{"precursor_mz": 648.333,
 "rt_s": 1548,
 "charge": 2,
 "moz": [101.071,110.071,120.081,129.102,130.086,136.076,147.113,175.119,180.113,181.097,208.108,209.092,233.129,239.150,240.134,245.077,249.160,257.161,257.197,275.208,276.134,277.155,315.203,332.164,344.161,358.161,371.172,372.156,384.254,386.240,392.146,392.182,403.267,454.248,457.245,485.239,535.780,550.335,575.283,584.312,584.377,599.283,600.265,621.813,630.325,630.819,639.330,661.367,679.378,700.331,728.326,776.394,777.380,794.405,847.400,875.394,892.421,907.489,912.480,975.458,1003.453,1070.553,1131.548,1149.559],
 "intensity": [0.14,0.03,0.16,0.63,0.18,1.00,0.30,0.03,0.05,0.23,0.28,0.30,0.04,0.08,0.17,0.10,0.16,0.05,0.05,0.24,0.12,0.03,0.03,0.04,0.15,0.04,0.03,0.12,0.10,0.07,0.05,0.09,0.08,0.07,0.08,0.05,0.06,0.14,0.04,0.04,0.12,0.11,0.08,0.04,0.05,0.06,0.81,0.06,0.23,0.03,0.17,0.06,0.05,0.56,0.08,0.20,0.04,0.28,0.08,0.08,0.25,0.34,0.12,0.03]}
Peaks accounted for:
| m/z | ion |
|---|---|
| 101.071 | a(1) |
| 120.081 | imm F |
| 129.102 | y(1)-H2O |
| 130.086 | y(1)-NH3 |
| 136.076 | imm Y |
| 147.113 | y(1) |
| 208.108 | b(2)-H2O |
| 209.092 | b(2)-NH3 |
| 245.077 | DE internal |
| 249.160 | YL-CO internal |
| 257.161 | QK internal |
| 257.197 | y(2)-H2O |
| 275.208 | y(2) |
| 276.134 | FQ internal |
| 277.155 | YL internal |
| 358.161 | LDE internal |
| 371.172 | b(3)-H2O |
| 372.156 | b(3)-NH3 |
| 386.240 | y(3)-NH3 |
| 392.146 | DEF internal |
| 392.182 | YLD internal |
| 403.267 | y(3) |
| 454.248 | y(7)++ |
| 485.239 | b(4)-NH3 |
| 535.780 | y(8)++ |
| 550.335 | y(4) |
| 575.283 | b(9)++ |
| 584.312 | y(9)++ |
| 599.283 | b(5)-H2O |
| 600.265 | b(5)-NH3 |
| 639.330 | precursor-H2O++ |
| 661.367 | y(5)-H2O |
| 679.378 | y(5) |
| 728.326 | b(6)-H2O |
| 776.394 | y(6)-H2O |
| 777.380 | y(6)-NH3 |
| 794.405 | y(6) |
| 875.394 | b(7)-H2O |
| 907.489 | y(7) |
| 1003.453 | b(8)-H2O |
| 1070.553 | y(8) |
| 1131.548 | b(9)-H2O |
| 1149.559 | b(9) |
Likeliest peptide: QPYLDEFQKK
How sure: high, 99%
Molecular formula: C60H90N14O18 | Bonds covered: 9 of 9

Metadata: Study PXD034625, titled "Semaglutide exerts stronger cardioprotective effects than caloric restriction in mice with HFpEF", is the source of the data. The sample is from Mus musculus. Recorded for this sample: material: blood plasma. Proteins were digested with trypsin. MS2 fragmentation method: HCD.